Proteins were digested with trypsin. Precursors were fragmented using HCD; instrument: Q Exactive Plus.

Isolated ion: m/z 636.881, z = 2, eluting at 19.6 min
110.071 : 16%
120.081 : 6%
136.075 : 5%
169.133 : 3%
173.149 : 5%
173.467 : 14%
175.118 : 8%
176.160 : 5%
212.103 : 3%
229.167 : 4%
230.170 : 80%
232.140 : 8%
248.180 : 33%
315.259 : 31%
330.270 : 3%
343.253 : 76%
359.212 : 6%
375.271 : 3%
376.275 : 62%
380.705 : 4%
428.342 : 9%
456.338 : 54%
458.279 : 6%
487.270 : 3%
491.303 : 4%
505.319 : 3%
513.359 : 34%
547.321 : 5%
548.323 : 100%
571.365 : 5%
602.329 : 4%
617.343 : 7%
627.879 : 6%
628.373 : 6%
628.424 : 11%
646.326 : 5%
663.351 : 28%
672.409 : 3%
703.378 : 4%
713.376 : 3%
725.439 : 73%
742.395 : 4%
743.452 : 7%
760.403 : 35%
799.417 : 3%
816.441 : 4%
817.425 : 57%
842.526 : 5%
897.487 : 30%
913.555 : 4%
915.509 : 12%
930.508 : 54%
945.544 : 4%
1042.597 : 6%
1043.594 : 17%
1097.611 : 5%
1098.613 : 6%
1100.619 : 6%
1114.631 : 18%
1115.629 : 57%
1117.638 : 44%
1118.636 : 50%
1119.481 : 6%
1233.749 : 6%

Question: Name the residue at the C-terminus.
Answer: Lysine, i.e. K.

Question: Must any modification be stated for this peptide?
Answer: Yes. To be listed: a TMT 6/10/11-plex tag on the N-terminus, deamidation on N5 and a TMT 6/10/11-plex tag on K8.

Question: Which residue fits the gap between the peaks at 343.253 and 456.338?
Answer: The spacing of 113.085 matches leucine or isoleucine (L/I), whose residue mass is 113.084.

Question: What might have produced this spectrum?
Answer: [+229.1629]-LLGPN[+0.9840]GDK[+229.1629]
Match probability: 99%

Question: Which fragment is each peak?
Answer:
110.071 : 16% none
120.081 : 6% none
136.075 : 5% none
169.133 : 3% none
173.149 : 5% none
173.467 : 14% none
175.118 : 8% none
176.160 : 5% none
212.103 : 3% none
229.167 : 4% none
230.170 : 80% tag ion
232.140 : 8% none
248.180 : 33% none
315.259 : 31% a1
330.270 : 3% none
343.253 : 76% b1
359.212 : 6% none
375.271 : 3% none
376.275 : 62% y1
380.705 : 4% y5^2
428.342 : 9% a2
456.338 : 54% b2
458.279 : 6% none
487.270 : 3% none
491.303 : 4% y2
505.319 : 3% none
513.359 : 34% b3
547.321 : 5% none
548.323 : 100% y3
571.365 : 5% none
602.329 : 4% none
617.343 : 7% none
627.879 : 6% parent-H2O^2
628.373 : 6% parent-NH3^2
628.424 : 11% none
646.326 : 5% y4-NH3
663.351 : 28% y4
672.409 : 3% none
703.378 : 4% none
713.376 : 3% none
725.439 : 73% b5
742.395 : 4% y5-H2O
743.452 : 7% none
760.403 : 35% y5
799.417 : 3% y6-H2O
816.441 : 4% none
817.425 : 57% y6
842.526 : 5% none
897.487 : 30% b7
913.555 : 4% none
915.509 : 12% none
930.508 : 54% y7
945.544 : 4% none
1042.597 : 6% none
1043.594 : 17% none
1097.611 : 5% none
1098.613 : 6% none
1100.619 : 6% none
1114.631 : 18% none
1115.629 : 57% none
1117.638 : 44% none
1118.636 : 50% none
1119.481 : 6% none
1233.749 : 6% none

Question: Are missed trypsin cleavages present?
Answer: No missed cleavages.